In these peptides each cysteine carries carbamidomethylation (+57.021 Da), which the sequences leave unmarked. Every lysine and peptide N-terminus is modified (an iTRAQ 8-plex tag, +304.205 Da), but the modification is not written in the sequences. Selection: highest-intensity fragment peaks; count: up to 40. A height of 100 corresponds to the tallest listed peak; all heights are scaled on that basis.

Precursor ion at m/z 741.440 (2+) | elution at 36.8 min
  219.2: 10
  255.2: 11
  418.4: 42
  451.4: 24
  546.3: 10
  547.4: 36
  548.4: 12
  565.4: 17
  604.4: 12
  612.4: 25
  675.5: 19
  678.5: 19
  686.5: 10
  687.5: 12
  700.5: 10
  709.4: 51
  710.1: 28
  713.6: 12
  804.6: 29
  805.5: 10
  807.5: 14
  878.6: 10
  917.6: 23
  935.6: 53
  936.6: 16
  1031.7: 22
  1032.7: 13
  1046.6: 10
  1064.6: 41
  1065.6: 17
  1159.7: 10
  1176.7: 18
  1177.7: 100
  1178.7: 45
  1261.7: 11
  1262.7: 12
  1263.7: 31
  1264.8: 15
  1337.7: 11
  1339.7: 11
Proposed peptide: LEGAEINK
Conf.: firm
Mods: only the fixed ones; Calculated monoisotopic mass: 1480.8711 Da; Cleavages seen: 7 of 7; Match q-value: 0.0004; Measured neutral mass: 1480.865 Da
Annotation: 418.4 b1 | 451.4 y1 | 547.4 b2 | 565.4 y2 | 604.4 b3 | 675.5 b4 | 678.5 y3 | 804.6 b5 | 805.5 b5 isotope | 807.5 y4 | 878.6 y5 | 917.6 b6 | 935.6 y6 | 936.6 y6 isotope | 1031.7 b7 | 1032.7 b7 isotope | 1046.6 y7-H2O | 1064.6 y7 | 1065.6 y7 isotope

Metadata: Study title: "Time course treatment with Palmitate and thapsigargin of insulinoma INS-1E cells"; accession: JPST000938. The sample was obtained from Rattus rattus. Sample conditions: material: INS-1E insulinoma cells; strain: INS-1E. Digestion of the proteins employed trypsin. Fragmentation by CID; spectra measured on LTQ Orbitrap Velos. Fragment m/z values are accurate only to about 0.5.